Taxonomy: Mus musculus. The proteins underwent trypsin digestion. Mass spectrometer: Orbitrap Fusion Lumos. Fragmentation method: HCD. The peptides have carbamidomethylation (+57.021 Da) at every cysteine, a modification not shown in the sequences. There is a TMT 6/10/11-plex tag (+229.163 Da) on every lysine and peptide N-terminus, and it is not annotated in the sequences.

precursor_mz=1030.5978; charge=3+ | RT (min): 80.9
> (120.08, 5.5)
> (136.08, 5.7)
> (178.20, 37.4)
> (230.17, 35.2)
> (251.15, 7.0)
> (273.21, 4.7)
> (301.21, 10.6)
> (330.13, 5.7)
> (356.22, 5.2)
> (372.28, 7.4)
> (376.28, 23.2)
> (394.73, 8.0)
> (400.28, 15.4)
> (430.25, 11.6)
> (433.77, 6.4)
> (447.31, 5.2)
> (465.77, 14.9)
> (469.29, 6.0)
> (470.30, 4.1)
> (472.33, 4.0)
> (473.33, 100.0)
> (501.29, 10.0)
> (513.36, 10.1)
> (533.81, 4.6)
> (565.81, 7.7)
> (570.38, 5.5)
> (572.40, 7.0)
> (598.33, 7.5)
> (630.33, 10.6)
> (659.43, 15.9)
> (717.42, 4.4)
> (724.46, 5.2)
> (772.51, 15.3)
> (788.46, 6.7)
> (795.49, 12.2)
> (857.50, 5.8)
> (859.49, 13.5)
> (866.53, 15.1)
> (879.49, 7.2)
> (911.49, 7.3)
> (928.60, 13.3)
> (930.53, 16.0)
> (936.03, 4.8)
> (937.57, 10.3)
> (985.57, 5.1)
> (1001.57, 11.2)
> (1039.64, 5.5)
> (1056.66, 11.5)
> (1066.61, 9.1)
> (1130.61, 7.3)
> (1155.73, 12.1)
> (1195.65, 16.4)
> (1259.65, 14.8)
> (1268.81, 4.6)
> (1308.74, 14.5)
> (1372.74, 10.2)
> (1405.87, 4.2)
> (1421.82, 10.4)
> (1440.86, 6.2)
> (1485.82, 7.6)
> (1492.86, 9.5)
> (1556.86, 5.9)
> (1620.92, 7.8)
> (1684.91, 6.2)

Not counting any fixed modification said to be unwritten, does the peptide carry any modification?
Yes, the peptide has oxidation on M5.

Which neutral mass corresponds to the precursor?
3088.772 Da [(m/z − 1.00728) × 3].

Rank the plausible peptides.
AVLGM[Oxidation]AAAAEELLAQHLVQGVISVPK, 0.99

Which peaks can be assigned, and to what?
| m/z | ion |
|---|---|
| 230.17 | tag ion |
| 251.15 | internal HL |
| 273.21 | a1 |
| 301.21 | b1 |
| 330.13 | internal AEE |
| 356.22 | internal ELL |
| 372.28 | a2 |
| 376.28 | y1 |
| 400.28 | b2 |
| 473.33 | y2 |
| 513.36 | b3 |
| 570.38 | b4 |
| 572.40 | y3 |
| 659.43 | y4 |
| 717.42 | b5 |
| 724.46 | b6-CH4SO |
| 772.51 | y5 |
| 788.46 | b6 |
| 795.49 | b7-CH4SO |
| 859.49 | b7 |
| 866.53 | b8-CH4SO |
| 911.49 | b16++ |
| 928.60 | y7 |
| 930.53 | b8 |
| 937.57 | b9-CH4SO |
| 1001.57 | b9 |
| 1039.64 | y8-NH3 |
| 1056.66 | y8 |
| 1066.61 | b10-CH4SO |
| 1130.61 | b10 |
| 1155.73 | y9 |
| 1195.65 | b11-CH4SO |
| 1259.65 | b11 |
| 1268.81 | y10 |
| 1308.74 | b12-CH4SO |
| 1372.74 | b12 |
| 1405.87 | y11 |
| 1421.82 | b13-CH4SO |
| 1485.82 | b13 |
| 1492.86 | b14-CH4SO |
| 1556.86 | b14 |
| 1620.92 | b15-CH4SO |
| 1684.91 | b15 |

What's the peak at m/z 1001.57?
Ion b9 is the peak at m/z 1001.57: the first 9 residues (AVLGMAAAA), charge 1+.

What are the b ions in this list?
b1, b2, b3, b4, b5, b6, b7, b8, b9, b10, b11, b12, b13, b14, b15 and b16.